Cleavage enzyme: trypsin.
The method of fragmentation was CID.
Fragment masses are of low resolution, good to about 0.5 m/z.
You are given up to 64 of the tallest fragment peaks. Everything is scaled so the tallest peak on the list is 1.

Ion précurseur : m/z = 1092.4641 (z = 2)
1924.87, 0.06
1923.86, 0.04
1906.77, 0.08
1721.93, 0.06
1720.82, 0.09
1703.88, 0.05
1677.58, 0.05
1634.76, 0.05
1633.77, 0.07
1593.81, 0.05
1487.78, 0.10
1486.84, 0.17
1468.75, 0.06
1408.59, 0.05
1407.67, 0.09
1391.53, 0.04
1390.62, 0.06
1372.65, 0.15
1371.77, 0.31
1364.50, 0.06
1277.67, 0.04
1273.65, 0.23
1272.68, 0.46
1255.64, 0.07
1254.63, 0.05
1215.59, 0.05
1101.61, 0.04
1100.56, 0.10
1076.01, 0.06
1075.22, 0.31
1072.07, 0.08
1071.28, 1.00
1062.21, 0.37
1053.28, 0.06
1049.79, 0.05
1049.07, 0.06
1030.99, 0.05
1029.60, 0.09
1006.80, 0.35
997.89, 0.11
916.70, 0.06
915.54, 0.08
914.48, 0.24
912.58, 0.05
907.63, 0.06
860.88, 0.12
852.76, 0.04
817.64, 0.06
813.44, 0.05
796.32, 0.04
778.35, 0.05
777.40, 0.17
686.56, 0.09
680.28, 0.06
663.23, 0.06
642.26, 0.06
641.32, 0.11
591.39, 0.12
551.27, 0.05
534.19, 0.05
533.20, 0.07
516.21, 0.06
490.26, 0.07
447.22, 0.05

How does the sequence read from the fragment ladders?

For the precursor at m/z 1092.4641 in charge state 2+, the neutral mass is 2182.914 Da.

y-ion ladder, read starting at the C-terminus, from H2O plus a proton (19.018):
y ion 490.26: +471.24 = a stretch of undetermined residues
y ion 591.39: +101.13 = T
y ion 777.40: +186.01 = W
y ion 914.48: +137.08 = H
y ion 1029.60: +115.12 = D
y ion 1100.56: +70.96 = A
y ion 1215.59: +115.03 = D
y ion 1272.68: +57.09 = G
y ion 1371.77: +99.09 = V
y ion 1486.84: +115.07 = D
y ion 1633.77: +146.93 = F
y ion 1720.82: +87.05 = S
Interval from the last y ion to the full peptide (MH+): 463.10 = a stretch of undetermined residues

b series, read from the N-terminus, beginning at a proton (1.007):
b ion 551.27: +550.26 = a stretch of undetermined residues
b ion 813.44: +262.17 = tentatively D + F, or D + M(+15.99), or M + M, or V + Y, order unknown
b ion 912.58: +99.14 = V
b ion 1407.67: +495.09 = a stretch of undetermined residues
b ion 1593.81: +186.14 = W
b ion 1923.86: +330.05 = a stretch of undetermined residues
From the last b ion to the whole peptide (MH+, less water): 242.05 = tentatively E + L/I, or K/Q + N, order unknown

Between the cleavages of b 1923.86 and y 490.26, by the precursor mass: 229.19 = tentatively D + N, or K/Q + T, order unknown

Together the steps give <gap 463.10>SFDVGDADHWT<gap 229.19><gap 242.05>, with each open stretch written as its mass.

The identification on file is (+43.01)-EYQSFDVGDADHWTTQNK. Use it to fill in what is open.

463.10: (+43.01)-EYQ, 463.170 by calculation
229.19: TQ, 229.106 by calculation
242.05: NK, 242.138 by calculation
Peptide mass: 2182.919 Da (calculated).

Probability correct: 0.85
Peak annotations:
1272.68 → y11
1006.80 → y17(2+)
1371.77 → y12
914.48 → y7
1273.65 → y11+i
1486.84 → y13
777.40 → y6
1372.65 → y12+i
591.39 → y5
860.88 → y15(2+)
1487.78 → y13+i
1100.56 → y9
1720.82 → y15
1029.60 → y8
686.56 → y12(2+)
1407.67 → b12
1906.77 → b16-NH3
915.54 → y7+i
533.20 → b4-H2O
1255.64 → y11-NH3
1633.77 → y14
490.26 → y4
1468.75 → y13-H2O
680.28 → b5-H2O
1390.62 → b12-NH3
817.64 → y14(2+)
1924.87 → b16+i
1721.93 → y15+i
778.35 → y6+i
1254.63 → y11-H2O
1634.76 → y14+i
1215.59 → y10
447.22 → b3-NH3
813.44 → b6
1408.59 → b12+i
1593.81 → b13
551.27 → b4
912.58 → b7
1703.88 → y15-NH3
1923.86 → b16
796.32 → b6-NH3
1101.61 → y9+i
1391.53 → b12-NH3+i